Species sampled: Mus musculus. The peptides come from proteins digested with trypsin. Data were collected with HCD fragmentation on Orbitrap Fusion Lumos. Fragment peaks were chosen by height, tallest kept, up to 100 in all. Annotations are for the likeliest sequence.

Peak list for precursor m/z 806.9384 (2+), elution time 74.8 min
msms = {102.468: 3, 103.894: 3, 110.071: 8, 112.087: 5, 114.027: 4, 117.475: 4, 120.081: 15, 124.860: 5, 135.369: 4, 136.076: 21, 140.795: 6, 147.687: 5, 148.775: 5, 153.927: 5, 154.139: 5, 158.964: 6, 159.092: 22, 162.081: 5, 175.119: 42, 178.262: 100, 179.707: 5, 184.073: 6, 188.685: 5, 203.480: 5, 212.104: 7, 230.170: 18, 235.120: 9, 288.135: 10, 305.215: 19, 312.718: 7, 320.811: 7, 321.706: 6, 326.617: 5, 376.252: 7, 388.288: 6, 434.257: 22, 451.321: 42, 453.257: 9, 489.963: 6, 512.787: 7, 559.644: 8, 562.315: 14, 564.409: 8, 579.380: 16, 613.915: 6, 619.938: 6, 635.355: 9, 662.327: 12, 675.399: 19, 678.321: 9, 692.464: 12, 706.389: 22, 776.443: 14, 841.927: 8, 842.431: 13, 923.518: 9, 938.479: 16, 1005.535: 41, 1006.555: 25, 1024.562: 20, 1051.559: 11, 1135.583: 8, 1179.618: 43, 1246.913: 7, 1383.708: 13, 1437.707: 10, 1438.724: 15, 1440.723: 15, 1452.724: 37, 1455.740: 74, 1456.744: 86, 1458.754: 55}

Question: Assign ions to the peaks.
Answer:
175.12 → y1
938.48 → y7
1051.56 → y8
1179.62 → y10
434.26 → b1
562.32 → b3
675.40 → b4
776.44 → b5
923.52 → b6
1024.56 → b7
1006.56 → b7-H2O
112.09 → imm. R-NH3
120.08 → imm. F
159.09 → imm. W
305.22 → cleaved tag

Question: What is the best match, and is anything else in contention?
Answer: (+304.21)-EGAITFTWVER
Chance of being right: 99%

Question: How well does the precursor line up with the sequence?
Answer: We calculate m/z 806.9364, so the error is +2.5 ppm.

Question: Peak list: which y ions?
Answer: y1, y7, y8 and y10.

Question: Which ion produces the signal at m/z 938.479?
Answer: m/z 938.479: y7, the last 7 residues (TFTWVER), charge 1+.

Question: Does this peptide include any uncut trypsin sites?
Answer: Missed cleavages: none.